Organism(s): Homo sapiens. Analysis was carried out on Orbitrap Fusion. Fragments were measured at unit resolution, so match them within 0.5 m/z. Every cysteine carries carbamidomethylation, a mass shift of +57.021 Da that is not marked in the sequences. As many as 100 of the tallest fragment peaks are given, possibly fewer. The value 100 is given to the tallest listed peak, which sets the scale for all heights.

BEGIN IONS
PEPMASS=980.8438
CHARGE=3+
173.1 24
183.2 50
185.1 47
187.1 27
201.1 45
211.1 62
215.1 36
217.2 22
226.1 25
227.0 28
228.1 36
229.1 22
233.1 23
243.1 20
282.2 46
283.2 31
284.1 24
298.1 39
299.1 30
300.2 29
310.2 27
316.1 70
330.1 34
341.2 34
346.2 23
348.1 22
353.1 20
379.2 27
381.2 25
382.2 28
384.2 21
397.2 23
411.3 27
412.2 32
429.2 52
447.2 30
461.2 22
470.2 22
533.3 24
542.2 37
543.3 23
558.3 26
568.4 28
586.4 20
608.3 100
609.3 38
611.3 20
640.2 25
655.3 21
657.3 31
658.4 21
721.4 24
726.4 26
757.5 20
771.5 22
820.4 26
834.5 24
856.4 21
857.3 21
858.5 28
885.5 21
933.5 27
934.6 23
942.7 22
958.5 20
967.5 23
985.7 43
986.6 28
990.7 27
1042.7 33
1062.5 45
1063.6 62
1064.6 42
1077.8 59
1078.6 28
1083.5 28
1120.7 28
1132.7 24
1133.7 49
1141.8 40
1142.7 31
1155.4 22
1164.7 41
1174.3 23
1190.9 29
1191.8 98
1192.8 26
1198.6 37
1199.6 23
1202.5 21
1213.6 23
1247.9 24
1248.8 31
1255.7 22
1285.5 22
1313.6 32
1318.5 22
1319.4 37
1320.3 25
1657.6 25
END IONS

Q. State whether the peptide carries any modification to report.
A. Yes, specifically a heavy SILAC label on K17 and a heavy SILAC label on R25.

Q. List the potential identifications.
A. VDTMIVQAISLLDDLDK(+8)ELNNYIMR(+10) 99%

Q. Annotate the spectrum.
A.
185.1: y1+
187.1: a2+
215.1: b2+
298.1: y2-H2O+ or b3-H2O+
316.1: y2+ or b3+
411.3: y3-H2O+
412.2: y3-NH3+
429.2: y3+
447.2: b4+
542.2: b5-H2O+
657.3: y16+++ or y10++
771.5: y12++
820.4: y6+
858.5: b8+
885.5: y14++
933.5: y7+
985.7: y16++
1062.5: y8+
1077.8: y18++
1132.7: y19-H2O++
1141.8: y19++
1198.6: y9+
1199.6: y9+ isotope
1247.9: y21++ or b22-H2O++
1313.6: y10+

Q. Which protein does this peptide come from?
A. Nucleolar protein 58 (NOP58, Q9Y2X3), residues 158 to 182.

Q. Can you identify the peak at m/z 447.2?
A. m/z 447.2 is b4+: the first 4 residues (VDTM), charge 1+.

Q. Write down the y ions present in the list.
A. y1, y3, y6, y7, y8, y9, y10, y12, y14, y16, y18 and y19.